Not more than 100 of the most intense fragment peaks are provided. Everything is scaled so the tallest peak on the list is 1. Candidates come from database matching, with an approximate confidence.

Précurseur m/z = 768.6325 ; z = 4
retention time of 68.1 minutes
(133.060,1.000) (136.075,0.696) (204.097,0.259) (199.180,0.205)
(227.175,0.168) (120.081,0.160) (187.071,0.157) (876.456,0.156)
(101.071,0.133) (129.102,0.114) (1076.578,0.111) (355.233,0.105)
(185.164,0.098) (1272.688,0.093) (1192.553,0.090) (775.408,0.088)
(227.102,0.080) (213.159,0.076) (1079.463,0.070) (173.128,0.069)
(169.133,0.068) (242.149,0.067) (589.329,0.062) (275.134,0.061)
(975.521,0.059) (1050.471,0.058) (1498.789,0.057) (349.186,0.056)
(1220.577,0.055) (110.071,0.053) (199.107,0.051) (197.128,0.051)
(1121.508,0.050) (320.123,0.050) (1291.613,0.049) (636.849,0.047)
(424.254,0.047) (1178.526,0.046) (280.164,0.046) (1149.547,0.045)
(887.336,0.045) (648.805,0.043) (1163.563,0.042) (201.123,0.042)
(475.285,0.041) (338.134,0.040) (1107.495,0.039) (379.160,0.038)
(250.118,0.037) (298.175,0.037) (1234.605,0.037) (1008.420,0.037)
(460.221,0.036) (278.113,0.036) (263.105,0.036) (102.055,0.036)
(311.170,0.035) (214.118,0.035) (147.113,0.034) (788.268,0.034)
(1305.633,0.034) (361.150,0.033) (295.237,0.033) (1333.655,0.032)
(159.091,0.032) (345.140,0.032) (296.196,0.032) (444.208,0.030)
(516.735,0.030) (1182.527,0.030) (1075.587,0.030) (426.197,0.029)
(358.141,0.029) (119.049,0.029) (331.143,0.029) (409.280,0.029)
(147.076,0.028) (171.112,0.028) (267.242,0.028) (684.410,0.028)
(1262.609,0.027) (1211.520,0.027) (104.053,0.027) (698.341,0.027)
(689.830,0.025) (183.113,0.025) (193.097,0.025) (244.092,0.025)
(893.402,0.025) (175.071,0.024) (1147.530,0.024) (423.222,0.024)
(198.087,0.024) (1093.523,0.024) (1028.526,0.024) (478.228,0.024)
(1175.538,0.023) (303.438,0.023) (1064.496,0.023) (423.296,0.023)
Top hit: SSSTVTLGC(+57.02)LVSSYMPEPVTVTWNSGALK
Estimated confidence: fairly high
PTMs: carbamidomethylation on C9; Calculated mass: 3070.4991 Da; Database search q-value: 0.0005; Neutral mass: 3070.501 Da
Peak assignments: 147.11 y1; 475.29 y5; 589.33 y6; 775.41 y7; 876.46 y8; 975.52 y9; 1076.58 y10; 1272.69 y12; 636.85 y12(2+); 1498.79 y14; 175.07 b2; 893.40 b9; 129.10 y1-H2O; 244.09 b3-H2O; 345.14 b4-H2O; 444.21 b5-H2O; 147.08 a2; 242.15 int(GAL); 280.16 int(PVT-H2O); 298.18 int(PVT); 320.12 int(SSY-H2O); 331.14 int(LGC(+57.02)); 338.13 int(SSY); 358.14 int(MPE); 423.22 int(PEPV); 460.22 int(C(+57.02)LVS); 102.06 E immonium; 104.05 M immonium; 136.08 Y immonium; 159.09 W immonium

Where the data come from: Cleaved with trypsin. Analysis was carried out on Q Exactive HF-X.